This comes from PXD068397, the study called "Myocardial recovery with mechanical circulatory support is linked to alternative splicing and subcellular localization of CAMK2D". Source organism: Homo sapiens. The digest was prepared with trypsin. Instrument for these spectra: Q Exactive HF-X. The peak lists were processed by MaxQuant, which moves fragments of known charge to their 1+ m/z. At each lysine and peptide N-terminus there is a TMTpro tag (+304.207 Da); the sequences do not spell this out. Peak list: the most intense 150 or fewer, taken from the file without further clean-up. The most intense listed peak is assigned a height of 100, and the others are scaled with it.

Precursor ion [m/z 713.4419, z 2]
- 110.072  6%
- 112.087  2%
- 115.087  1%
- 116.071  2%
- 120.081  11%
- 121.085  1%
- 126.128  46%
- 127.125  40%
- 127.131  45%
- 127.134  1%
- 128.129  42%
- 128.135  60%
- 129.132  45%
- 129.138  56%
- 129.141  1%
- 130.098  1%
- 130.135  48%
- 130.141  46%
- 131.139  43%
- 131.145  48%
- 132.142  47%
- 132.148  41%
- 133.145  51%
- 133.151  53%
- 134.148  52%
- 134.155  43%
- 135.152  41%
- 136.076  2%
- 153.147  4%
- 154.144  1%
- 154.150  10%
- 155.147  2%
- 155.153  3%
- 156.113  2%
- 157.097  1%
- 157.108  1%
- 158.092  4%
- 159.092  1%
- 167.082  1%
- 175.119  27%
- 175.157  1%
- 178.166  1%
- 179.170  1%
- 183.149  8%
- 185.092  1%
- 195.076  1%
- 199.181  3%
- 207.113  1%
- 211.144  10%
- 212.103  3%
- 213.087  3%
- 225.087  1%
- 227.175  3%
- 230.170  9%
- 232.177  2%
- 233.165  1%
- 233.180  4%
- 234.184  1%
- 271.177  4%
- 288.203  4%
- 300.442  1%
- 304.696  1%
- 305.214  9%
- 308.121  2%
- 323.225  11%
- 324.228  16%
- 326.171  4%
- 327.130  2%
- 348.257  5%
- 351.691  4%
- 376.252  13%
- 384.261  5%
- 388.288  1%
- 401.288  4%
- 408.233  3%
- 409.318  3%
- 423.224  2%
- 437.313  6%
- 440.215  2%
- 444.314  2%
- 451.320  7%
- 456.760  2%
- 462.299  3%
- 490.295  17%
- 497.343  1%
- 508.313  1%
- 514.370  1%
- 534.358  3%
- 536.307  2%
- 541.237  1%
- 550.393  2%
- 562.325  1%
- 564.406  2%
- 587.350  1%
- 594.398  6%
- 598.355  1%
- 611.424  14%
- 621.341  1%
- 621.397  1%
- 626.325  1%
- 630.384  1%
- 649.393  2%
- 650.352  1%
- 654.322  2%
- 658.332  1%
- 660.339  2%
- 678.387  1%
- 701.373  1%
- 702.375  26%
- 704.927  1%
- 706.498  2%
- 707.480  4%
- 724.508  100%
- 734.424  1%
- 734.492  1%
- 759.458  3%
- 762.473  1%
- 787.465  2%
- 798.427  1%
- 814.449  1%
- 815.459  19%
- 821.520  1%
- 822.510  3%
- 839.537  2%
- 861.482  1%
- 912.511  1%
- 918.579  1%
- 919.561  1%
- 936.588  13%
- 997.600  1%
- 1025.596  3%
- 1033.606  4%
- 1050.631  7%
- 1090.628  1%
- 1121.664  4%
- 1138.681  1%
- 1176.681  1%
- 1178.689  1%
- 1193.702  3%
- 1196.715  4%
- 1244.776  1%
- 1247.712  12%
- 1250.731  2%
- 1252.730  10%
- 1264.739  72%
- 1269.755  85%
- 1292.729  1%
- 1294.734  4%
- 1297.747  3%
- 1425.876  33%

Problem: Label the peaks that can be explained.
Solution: 724.508 is y6; 128.135 is tag reporter; 129.138 is tag reporter; 133.151 is tag reporter; 134.148 is tag reporter; 133.145 is tag reporter; 131.145 is tag reporter; 130.135 is tag reporter; 132.142 is tag reporter; 130.141 is tag reporter; 126.128 is tag reporter; 127.131 is tag reporter; 129.132 is tag reporter; 131.139 is tag reporter; 134.155 is tag reporter; 128.129 is tag reporter; 135.152 is tag reporter; 132.148 is tag reporter; 127.125 is tag reporter; 1425.876 is parent; 175.119 is y1; 702.375 is b4; 815.459 is b5; 490.295 is b2; 324.228 is internal-LPI; 611.424 is y5; 376.252 is b1; 936.588 is y8; 211.144 is internal-LP; 305.214 is tag ion; 183.149 is internal-LP-CO; 1050.631 is y9; 437.313 is internal-LPIL; 594.398 is y5-NH3; 348.257 is a1; 384.261 is y3-NH3; 1033.606 is y9-NH3; 288.203 is y2; 271.177 is y2-NH3; 707.480 is y6-NH3; 401.288 is y3; 158.092 is y1-NH3; 326.171 is internal-PDL; 462.299 is a2; 213.087 is internal-PD; 199.181 is internal-IL-CO; 227.175 is internal-IL; 1025.596 is b7; 212.103 is internal-NP; 822.510 is y7-NH3; 649.393 is internal-PDLPIL; 112.087 is immonium R-NH3; 839.537 is y7; 440.215 is internal-NPDL; 536.307 is internal-PDLPI; 423.224 is internal-PDLP; 787.465 is a5; 327.130 is internal-NPD; 919.561 is y8-NH3; 157.108 is y1-H2O; 514.370 is y4; 704.927 is parent-NH3 2+; 912.511 is b6; 587.350 is b3; 129.141 is tag reporter; 1138.681 is b8; 497.343 is y4-NH3; 997.600 is a7; 798.427 is b5-NH3; 127.134 is tag reporter; 185.092 is internal-PD-CO; 918.579 is y8-H2O; 821.520 is y7-H2O

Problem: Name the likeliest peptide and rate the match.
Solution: ANPDLPILIR
Match confidence: firm, 99%

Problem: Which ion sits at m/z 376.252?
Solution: Identity of m/z 376.252: b1 - the first residue (A), charge 1+.

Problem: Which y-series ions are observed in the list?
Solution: y1, y2, y3, y4, y5, y6, y7, y8 and y9.